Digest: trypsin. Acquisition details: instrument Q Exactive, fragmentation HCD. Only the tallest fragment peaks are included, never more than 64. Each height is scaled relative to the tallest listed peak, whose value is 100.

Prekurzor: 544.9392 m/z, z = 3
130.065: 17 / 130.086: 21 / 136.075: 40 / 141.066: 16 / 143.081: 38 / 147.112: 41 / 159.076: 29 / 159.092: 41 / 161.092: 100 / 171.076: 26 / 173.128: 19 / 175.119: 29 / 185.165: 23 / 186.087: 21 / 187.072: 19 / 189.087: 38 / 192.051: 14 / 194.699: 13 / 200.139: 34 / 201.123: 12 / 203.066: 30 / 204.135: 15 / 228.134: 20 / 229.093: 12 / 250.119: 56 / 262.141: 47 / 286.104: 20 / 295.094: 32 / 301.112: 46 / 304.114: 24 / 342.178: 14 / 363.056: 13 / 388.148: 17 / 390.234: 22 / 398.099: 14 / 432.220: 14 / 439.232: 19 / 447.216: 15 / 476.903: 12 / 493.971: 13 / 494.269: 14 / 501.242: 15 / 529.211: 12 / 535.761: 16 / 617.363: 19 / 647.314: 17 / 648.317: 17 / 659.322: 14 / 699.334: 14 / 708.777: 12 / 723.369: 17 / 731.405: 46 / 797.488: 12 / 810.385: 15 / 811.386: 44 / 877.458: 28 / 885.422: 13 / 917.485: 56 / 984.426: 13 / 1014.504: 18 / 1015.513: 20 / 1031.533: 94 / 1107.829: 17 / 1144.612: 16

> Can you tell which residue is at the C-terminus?
Lysine, written K.

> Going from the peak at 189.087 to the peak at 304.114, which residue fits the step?
The residue mass of aspartate (D) is 115.027, which matches the gap of 115.027.

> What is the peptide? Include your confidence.
TSDANINWNNLKDK
Match confidence: 0.99

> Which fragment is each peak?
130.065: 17 n/a / 130.086: 21 y1-NH3 / 136.075: 40 n/a / 141.066: 16 n/a / 143.081: 38 n/a / 147.112: 41 y1 / 159.076: 29 n/a / 159.092: 41 imm. W / 161.092: 100 a2 / 171.076: 26 b2-H2O / 173.128: 19 n/a / 175.119: 29 n/a / 185.165: 23 n/a / 186.087: 21 n/a / 187.072: 19 n/a / 189.087: 38 b2 / 192.051: 14 n/a / 194.699: 13 n/a / 200.139: 34 n/a / 201.123: 12 n/a / 203.066: 30 n/a / 204.135: 15 n/a / 228.134: 20 n/a / 229.093: 12 n/a / 250.119: 56 n/a / 262.141: 47 y2 / 286.104: 20 b3-H2O / 295.094: 32 n/a / 301.112: 46 internal-DAN / 304.114: 24 b3 / 342.178: 14 internal-NIN / 363.056: 13 n/a / 388.148: 17 internal-SDAN / 390.234: 22 y3 / 398.099: 14 n/a / 432.220: 14 n/a / 439.232: 19 n/a / 447.216: 15 n/a / 476.903: 12 n/a / 493.971: 13 n/a / 494.269: 14 n/a / 501.242: 15 n/a / 529.211: 12 n/a / 535.761: 16 n/a / 617.363: 19 y5 / 647.314: 17 n/a / 648.317: 17 n/a / 659.322: 14 n/a / 699.334: 14 n/a / 708.777: 12 n/a / 723.369: 17 n/a / 731.405: 46 y6 / 797.488: 12 n/a / 810.385: 15 n/a / 811.386: 44 n/a / 877.458: 28 n/a / 885.422: 13 n/a / 917.485: 56 y7 / 984.426: 13 n/a / 1014.504: 18 y8-NH3 / 1015.513: 20 y8-NH3 iso1 / 1031.533: 94 y8 / 1107.829: 17 n/a / 1144.612: 16 y9

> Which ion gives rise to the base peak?
For m/z 161.092, the assignment is a2: the first 2 residues (TS), charge 1+, minus CO.

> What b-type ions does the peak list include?
b2 and b3.

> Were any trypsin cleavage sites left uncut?
1 missed: after K12.

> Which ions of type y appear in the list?
y1, y2, y3, y5, y6, y7, y8 and y9.